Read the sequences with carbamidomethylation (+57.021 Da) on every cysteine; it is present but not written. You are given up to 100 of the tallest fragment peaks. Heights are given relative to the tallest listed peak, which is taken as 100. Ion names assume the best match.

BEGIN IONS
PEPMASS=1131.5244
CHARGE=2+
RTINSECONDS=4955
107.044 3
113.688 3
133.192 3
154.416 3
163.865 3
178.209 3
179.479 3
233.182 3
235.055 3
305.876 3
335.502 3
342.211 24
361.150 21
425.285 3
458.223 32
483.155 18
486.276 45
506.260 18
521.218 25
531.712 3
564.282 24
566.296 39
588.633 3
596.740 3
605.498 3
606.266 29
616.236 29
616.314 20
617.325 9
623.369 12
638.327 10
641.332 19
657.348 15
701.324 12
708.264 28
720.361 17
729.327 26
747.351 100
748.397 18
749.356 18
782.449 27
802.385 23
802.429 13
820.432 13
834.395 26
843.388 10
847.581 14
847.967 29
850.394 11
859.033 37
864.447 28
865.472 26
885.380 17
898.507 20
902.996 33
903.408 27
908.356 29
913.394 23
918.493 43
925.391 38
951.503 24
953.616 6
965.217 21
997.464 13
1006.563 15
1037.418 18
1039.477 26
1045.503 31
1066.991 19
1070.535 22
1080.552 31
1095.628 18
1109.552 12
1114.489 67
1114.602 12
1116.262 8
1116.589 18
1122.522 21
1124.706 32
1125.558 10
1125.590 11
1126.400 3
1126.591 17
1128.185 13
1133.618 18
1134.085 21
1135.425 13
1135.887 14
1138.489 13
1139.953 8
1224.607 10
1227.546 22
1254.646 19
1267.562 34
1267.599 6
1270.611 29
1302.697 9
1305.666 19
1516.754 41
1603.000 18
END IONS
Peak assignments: 1267.562 [y(10)], 1045.503 [y(16)²⁺], 1039.477 [y(8)], 521.218 [y(4)], 564.282 [b(5)], 1122.522 [precursor-H2O²⁺]
Ranking:
- ATMLFFHFLDQLNYECGR (strong, 90%)
Modifications: only the fixed ones
Formula: C103H148N26O28S2
Calculated monoisotopic mass: 2261.0398 Da
Observed mass: 2261.034 Da
Residues the ladder does not order: A1-T2, M3-F5, F6-F8, L9-D10, Q11-Y14, E15-R18

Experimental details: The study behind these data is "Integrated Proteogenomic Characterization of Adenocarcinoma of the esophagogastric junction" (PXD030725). Taxonomy: Homo sapiens. Experimental condition: material: esophagogastric junction tissue. Digestion was done with trypsin. The data come from autoflex.